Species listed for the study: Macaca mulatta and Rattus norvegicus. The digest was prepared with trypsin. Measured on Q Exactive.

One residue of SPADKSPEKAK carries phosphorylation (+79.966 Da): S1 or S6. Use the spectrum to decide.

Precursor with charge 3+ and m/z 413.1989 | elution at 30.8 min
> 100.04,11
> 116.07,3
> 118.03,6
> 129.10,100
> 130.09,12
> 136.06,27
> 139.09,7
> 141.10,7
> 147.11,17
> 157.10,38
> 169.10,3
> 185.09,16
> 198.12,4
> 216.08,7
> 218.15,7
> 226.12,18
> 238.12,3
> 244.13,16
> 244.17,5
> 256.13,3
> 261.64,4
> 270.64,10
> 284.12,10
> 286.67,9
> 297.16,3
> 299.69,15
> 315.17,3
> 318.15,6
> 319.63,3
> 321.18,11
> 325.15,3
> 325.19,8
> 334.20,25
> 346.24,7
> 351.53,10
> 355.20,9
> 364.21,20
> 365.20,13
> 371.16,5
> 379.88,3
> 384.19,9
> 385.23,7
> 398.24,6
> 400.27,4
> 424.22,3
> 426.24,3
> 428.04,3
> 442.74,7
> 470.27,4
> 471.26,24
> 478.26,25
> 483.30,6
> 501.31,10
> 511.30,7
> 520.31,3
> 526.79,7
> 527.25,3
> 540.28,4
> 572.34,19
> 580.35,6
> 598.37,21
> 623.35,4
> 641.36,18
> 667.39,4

S6 bears the modification, and the peptide is SPADKS[Phospho]PEKAK. ion(s): b2 at 185.09, b3 at 256.13 and b4 at 371.16 | fits: S6 | does not fit: S1.

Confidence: secure, 99%
Explained peaks: 129.10 = y1-H2O, 130.09 = y1-NH3, 147.11 = y1, 157.10 = a2, 185.09 = b2, 218.15 = y2, 238.12 = b3-H2O, 256.13 = b3, 284.12 = int(PAD), 286.67 = y5++, 315.17 = int(ADK), 321.18 = y6-H3PO4++, 346.24 = y3, 371.16 = b4, 384.19 = y10+++, 385.23 = y7-H3PO4++, 442.74 = y8-H3PO4++, 478.26 = y9-H3PO4++, 526.79 = y10-H3PO4++, 527.25 = y9++, 572.34 = y5, 641.36 = y6-H3PO4